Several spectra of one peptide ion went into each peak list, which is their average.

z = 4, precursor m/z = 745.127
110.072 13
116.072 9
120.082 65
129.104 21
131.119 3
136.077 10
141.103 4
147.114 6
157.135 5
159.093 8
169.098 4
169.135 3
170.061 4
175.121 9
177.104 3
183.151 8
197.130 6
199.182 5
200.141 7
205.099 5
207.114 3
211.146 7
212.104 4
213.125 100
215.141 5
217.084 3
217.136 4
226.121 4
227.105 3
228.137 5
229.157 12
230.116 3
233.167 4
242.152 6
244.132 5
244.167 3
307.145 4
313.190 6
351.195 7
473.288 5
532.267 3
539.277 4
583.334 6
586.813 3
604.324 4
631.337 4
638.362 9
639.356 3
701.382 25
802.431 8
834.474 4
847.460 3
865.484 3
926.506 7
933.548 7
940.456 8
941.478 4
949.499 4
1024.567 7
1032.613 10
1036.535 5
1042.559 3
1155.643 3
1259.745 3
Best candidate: FGFPAQN(deam)IVHTESLALGSASFTPMQVAR
Estimated probability: 90%
Other possibilities: -
Calculated mass: 2976.4804 Da | Explained intensity: 30% | Protein's organism: Escherichia coli | Stretches of unproven order: F1-G2, F3-A19, Q25-A27
Labelled peaks:
120.082,immonium F
701.382,y6
110.072,immonium H
175.121,y1
802.431,y7
351.195,y6 2+
242.152,ALG internal
205.099,b2
473.288,y4
1036.535,y9
604.324,y5
949.499,y8
177.104,a2

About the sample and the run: The biological material was derived from Escherichia coli. How were the ions fragmented? By HCD.